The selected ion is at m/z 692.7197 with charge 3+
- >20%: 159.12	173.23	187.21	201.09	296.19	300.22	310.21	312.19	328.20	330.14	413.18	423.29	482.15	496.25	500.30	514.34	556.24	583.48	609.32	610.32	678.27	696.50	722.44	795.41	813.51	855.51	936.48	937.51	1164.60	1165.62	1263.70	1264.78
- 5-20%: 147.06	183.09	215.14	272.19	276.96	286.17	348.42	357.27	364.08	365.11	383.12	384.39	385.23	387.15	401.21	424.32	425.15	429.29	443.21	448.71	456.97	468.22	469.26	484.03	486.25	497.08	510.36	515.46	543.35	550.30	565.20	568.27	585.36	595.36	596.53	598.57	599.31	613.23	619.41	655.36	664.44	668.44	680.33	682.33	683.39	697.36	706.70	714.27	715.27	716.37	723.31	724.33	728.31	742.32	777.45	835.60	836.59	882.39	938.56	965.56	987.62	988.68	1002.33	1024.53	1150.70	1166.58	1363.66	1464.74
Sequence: VTLADITVVC[Nethylmaleimide]TLLWLYK [0.99]
Modified residues: N-ethylmaleimide on C10 | Molecular formula: C99H158N20O26S | Monoisotopic mass: 2075.1377 Da | Bonds covered: 12 of 16 | Stretches of unproven order: V1-T2, L3-A4, I6-V8
Fragment matches: 147.06 [y1]; 159.12 [imm W]; 173.23 [a2]; 183.09 [b2-H2O]; 201.09 [b2]; 286.17 [a3]; 296.19 [b3-H2O]; 310.21 [y2]; 357.27 [a4]; 385.23 [b4]; 423.29 [y3]; 424.32 [y3 iso1]; 456.97 [b9^2+]; 500.30 [b5]; 585.36 [a6]; 595.36 [b6-H2O]; 609.32 [y4]; 610.32 [y4 iso1]; 696.50 [b7-H2O]; 697.36 [b7-H2O iso1]; 722.44 [y5]; 723.31 [y5 iso1]; 813.51 [b8]; 835.60 [y6]; 836.59 [y6 iso1]; 936.48 [y7]; 937.51 [y7 iso1]; 965.56 [b16^2+]; 1164.60 [y8]; 1165.62 [y8 iso1]; 1263.70 [y9]; 1264.78 [y9 iso1]

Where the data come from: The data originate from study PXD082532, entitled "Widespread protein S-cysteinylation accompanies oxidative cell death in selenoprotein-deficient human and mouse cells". Organisms in this study: Homo sapiens and Mus musculus. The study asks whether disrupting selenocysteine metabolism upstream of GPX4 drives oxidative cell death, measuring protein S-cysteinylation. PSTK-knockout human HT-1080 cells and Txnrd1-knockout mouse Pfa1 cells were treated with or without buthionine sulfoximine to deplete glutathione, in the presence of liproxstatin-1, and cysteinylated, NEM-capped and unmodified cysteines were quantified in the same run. The sample: extract: in-gel tryptic digest. Proteins were subjected to digestion with trypsin. Spectra were acquired by HCD fragmentation; the instrument was Orbitrap Fusion Lumos. Low-resolution MS/MS; allow 0.5 m/z on fragment masses.